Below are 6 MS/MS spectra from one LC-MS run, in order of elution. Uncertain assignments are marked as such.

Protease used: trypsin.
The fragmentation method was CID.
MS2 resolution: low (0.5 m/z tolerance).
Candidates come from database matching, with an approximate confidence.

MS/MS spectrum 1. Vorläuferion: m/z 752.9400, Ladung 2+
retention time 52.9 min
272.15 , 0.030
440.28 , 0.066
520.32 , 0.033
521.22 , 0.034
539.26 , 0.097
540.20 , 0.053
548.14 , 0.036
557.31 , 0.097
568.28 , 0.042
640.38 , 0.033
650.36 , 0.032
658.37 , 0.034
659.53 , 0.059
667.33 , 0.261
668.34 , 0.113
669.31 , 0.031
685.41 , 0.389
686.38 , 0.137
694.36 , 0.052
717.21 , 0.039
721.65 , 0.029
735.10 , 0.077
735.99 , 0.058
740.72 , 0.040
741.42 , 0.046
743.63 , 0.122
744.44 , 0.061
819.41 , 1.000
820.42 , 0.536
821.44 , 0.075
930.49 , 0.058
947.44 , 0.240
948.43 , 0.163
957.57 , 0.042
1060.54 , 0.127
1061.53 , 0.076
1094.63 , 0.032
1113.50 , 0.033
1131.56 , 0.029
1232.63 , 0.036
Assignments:
819.41 a(8)+
743.63 parent-H2O++
557.31 y(5)+
539.26 y(5)-H2O+
930.49 b(9)-H2O+
957.57 y(9)+
658.37 y(6)+
520.32 a(5)+
640.38 y(6)-H2O+
1094.63 y(10)+
Leading candidate: LILAHDLATPAELK
Posterior probability: 45%
Other possibilities: LLLAHDLATPAELK (confidence 45%)

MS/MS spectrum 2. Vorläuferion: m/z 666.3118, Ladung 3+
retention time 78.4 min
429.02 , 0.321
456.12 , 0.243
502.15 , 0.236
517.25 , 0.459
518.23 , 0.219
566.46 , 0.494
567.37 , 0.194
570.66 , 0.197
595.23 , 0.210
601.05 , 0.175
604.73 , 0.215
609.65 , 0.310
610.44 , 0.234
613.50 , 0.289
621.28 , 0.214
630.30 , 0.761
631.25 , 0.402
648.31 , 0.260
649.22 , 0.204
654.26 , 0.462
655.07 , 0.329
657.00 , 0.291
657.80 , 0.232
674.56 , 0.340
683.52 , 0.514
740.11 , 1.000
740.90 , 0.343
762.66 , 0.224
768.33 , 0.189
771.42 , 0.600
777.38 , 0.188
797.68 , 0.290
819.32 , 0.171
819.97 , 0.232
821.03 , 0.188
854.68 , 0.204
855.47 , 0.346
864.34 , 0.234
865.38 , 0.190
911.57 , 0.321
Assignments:
771.42 y(13)++
456.12 b(5)+
864.34 y(7)-NH3+
621.28 y(5)+
570.66 y(9)++
768.33 y(6)+
819.32 b(15)++
Leading candidate: GGELVSEGEEELFNFANR
Posterior probability: 90%

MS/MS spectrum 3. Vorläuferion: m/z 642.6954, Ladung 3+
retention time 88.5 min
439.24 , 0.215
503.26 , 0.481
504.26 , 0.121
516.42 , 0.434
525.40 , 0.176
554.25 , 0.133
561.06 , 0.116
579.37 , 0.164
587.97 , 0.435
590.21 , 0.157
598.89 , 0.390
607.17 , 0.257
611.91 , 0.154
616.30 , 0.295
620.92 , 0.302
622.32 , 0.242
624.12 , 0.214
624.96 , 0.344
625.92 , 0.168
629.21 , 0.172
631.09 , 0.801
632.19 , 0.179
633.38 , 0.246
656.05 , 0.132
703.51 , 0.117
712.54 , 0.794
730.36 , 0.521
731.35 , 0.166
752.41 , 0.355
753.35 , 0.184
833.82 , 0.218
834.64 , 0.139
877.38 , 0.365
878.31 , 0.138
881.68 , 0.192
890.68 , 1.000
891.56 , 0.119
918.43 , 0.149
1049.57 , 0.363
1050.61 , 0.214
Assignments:
890.68 b(16)++
712.54 b(13)++
730.36 y(6)+
503.26 y(4)+
587.97 y(10)++
516.42 b(10)-H2O++
598.89 b(11)++
877.38 y(7)+
1049.57 b(10)+
752.41 b(7)+
616.30 y(5)+
633.38 b(6)-H2O+
833.82 b(15)++
439.24 y(7)++
1050.61 b(10)+ iso1
881.68 b(16)-H2O++
753.35 b(7)+ iso1
525.40 b(10)++
731.35 y(6)+ iso1
918.43 b(9)-H2O+
878.31 y(7)+ iso1
554.25 b(5)+
656.05 b(12)++
504.26 y(4)+ iso1
703.51 b(13)-H2O++
Leading candidate: VPFPLPTPSIFNLDQIK
Posterior probability: 90%

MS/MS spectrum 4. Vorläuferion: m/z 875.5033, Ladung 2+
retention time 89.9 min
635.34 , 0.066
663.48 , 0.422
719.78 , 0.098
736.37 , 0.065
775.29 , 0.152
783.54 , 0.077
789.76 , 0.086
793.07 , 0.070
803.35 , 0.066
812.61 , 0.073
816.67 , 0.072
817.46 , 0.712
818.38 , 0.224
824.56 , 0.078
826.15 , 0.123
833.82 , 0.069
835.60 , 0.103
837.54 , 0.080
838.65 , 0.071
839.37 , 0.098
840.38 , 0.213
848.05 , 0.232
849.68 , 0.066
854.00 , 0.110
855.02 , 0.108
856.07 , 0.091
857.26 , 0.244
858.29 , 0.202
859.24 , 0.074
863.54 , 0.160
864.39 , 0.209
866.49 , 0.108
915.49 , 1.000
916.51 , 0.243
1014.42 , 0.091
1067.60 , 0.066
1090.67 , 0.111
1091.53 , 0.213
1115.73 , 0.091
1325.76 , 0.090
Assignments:
915.49 y(8)+
817.46 b(8)-H2O+
663.48 y(12)++
916.51 y(8)+ iso1
866.49 parent-H2O++
835.60 b(8)+
1014.42 y(9)+
1115.73 y(10)+
1325.76 y(12)+
635.34 b(6)+
736.37 b(7)+
Leading candidate: [Gln->pyro-Glu]-QSLLPLTVPINTETLK
Posterior probability: 90%

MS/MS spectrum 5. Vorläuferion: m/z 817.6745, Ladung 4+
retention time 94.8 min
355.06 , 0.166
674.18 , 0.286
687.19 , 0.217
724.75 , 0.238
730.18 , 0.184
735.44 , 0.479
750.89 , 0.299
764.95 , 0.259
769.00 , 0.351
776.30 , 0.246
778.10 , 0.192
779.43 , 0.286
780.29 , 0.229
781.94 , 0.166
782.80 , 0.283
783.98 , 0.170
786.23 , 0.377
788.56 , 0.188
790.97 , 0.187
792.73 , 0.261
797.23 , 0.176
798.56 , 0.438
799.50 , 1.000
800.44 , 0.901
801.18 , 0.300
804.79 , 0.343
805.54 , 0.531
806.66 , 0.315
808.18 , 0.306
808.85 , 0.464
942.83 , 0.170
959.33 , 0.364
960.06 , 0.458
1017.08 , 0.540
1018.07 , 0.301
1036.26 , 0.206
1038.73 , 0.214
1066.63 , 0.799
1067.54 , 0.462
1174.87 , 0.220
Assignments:
1066.63 y(20)++
1017.08 y(19)++
805.54 b(9)-H2O+
959.33 y(18)++
806.66 b(9)-H2O+ iso1
674.18 y(6)+
1038.73 b(21)-H2O++
Leading candidate: GQGTGPVLIVTLVDPETESSINAAMLEEGLAR
Posterior probability: 60%
Other possibilities: other (confidence 40%)

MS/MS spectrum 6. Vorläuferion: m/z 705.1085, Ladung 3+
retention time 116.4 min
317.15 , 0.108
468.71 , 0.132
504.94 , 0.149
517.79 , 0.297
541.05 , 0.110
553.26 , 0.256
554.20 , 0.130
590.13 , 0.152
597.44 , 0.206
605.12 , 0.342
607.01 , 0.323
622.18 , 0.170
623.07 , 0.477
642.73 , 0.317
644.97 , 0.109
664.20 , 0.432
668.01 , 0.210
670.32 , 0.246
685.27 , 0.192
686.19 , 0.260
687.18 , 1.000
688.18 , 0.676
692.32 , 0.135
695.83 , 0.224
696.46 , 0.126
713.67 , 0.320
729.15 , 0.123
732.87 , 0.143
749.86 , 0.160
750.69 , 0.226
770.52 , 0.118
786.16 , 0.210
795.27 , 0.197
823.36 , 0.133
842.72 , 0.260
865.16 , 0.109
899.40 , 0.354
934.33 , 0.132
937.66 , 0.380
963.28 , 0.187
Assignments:
937.66 y(9)+
899.40 b(18)++
517.79 b(10)++
842.72 b(17)++
553.26 b(11)++
750.69 b(15)++
786.16 b(16)++
597.44 y(6)-NH3+
590.13 y(12)++
504.94 y(10)++
692.32 b(7)-NH3+
317.15 y(3)+
Leading candidate: LAGQEPLLLVAAPLLALLAAR
Posterior probability: 60%
Other possibilities: other (confidence 40%)